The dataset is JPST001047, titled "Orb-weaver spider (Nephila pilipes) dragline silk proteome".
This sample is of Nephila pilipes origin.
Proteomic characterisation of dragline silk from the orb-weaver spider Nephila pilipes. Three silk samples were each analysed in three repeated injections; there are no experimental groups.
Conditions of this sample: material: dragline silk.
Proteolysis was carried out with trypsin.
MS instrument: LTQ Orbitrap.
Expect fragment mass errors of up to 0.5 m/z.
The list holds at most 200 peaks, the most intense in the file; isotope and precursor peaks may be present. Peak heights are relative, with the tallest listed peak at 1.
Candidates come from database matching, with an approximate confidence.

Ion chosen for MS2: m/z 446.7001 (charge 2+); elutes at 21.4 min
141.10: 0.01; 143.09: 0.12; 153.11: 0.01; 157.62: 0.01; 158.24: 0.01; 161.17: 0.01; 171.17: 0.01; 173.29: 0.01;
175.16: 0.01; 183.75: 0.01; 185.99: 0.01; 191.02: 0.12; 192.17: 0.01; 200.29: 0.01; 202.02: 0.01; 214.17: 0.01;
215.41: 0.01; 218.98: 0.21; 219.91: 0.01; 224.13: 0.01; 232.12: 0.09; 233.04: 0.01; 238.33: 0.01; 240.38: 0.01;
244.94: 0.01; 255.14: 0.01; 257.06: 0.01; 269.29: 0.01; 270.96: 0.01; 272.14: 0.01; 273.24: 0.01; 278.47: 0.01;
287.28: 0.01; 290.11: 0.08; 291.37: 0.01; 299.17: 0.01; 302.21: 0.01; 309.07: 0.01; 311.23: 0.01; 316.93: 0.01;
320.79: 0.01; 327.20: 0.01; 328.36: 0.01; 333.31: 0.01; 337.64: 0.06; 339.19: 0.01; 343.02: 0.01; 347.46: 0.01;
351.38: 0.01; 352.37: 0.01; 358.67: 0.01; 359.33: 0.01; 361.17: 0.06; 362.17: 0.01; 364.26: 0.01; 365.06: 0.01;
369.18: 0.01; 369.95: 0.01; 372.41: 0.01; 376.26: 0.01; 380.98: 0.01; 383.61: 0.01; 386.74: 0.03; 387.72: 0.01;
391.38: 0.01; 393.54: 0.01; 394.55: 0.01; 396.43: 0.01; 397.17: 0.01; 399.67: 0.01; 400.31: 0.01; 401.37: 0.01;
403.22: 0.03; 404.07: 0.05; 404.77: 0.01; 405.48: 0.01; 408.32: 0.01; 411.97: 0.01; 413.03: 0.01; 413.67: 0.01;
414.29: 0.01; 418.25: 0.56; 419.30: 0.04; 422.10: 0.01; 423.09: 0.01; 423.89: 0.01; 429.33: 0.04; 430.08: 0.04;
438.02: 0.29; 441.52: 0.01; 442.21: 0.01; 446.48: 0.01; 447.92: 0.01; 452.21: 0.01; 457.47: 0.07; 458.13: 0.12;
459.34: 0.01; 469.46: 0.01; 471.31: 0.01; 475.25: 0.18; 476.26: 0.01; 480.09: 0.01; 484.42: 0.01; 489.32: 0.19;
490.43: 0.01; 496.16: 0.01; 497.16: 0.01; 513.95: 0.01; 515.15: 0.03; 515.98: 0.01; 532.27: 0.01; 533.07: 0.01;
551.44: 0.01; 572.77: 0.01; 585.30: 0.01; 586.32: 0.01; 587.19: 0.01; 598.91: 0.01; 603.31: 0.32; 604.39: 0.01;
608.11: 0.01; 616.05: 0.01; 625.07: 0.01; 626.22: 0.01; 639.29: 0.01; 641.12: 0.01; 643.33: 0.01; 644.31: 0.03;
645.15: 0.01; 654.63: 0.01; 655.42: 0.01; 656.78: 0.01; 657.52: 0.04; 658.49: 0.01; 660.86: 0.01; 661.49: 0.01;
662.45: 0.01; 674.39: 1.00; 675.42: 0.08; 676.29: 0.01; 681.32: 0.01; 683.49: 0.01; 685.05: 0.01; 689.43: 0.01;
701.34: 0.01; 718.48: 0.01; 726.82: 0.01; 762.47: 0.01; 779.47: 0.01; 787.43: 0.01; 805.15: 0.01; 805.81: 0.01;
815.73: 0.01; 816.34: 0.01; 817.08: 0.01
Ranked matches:
1. SMANAGEGR (99%)
Molecular formula: C33H57N13O14S
Monoisotopic mass: 891.3869 Da
Explained intensity: 84%
Cleavages seen: 7 of 8
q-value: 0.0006
Taxon: Nephila pilipes
Neutral mass: 891.386 Da
Order taken from the database: G8-R9
Explained peaks: 232.12 y2; 361.17 y3; 418.25 y4; 489.32 y5; 603.31 y6; 674.39 y7; 337.64 y7^2; 403.22 y8^2; 218.98 b2; 290.11 b3; 404.07 b4; 475.25 b5; 458.13 b5-17; 515.15 b6-17; 644.31 b7-17; 191.02 a2; 438.02 p-18^2; 362.17 y3 isotope; 419.30 y4 isotope; 476.26 b5 isotope; 490.43 y5 isotope; 515.98 b6-17 isotope; 604.39 y6 isotope; 645.15 b7-17 isotope; 675.42 y7 isotope